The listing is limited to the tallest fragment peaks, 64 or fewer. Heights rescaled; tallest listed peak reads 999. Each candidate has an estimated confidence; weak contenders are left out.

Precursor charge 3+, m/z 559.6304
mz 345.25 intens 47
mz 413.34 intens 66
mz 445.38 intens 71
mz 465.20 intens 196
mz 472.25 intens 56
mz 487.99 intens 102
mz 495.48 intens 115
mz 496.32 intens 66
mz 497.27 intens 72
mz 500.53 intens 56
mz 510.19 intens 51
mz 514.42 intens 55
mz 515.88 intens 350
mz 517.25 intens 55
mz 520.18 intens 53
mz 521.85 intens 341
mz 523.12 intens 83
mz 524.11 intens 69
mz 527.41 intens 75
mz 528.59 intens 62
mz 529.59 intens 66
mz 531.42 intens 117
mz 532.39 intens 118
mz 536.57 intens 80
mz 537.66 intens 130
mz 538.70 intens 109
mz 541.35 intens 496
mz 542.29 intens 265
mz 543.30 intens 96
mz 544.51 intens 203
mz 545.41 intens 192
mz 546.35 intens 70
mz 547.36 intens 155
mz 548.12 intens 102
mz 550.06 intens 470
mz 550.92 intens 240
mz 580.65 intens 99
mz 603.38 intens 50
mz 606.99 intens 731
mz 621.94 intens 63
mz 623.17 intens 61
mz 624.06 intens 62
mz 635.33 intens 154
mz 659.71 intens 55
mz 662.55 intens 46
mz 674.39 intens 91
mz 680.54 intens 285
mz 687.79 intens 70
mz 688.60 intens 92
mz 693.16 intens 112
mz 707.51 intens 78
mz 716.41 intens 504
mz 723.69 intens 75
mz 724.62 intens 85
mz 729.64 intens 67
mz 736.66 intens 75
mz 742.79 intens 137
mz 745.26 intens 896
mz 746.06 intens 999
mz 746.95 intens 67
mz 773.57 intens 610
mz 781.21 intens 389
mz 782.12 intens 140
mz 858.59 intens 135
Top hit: SKEEIDKLVGIM(+15.99)EGL, 99%
Modifications: oxidation on M12; Formula: C72H125N17O26S; Monoisotopic mass: 1675.8702 Da; Precursor mass error: -0.5 ppm; Explained intensity: 38%; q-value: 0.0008; Protein: Multifunctional fusion protein (gcvTPA, Q186L1); Residues: 810-824; Order not shown by the fragments: S1-E3, E4-L8
Fragment annotation: 465.20: y4+; 635.33: y6+; 345.25: b3+; 472.25: b8++; 521.85: b9++; 550.06: b10++; 606.99: b11++; 680.54: b12++; 745.26: b13++; 773.57: b14++; 541.35: b10-H2O++

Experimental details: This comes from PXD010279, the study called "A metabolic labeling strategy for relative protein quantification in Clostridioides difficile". The analysed material came from Clostridioides difficile 630. Experimental condition: strain: 630Δerm; material: cells; extract: cytosolic protein fraction; medium: brain heart infusion (BHI) complex medium; time: early stationary phase; internal standard: 15N-labelled cells grown on 15N-CDCM. The protease here was trypsin. Fragmentation was carried out by CID, with LTQ Orbitrap Velos as the instrument. Fragment masses are of low resolution, good to about 0.5 m/z.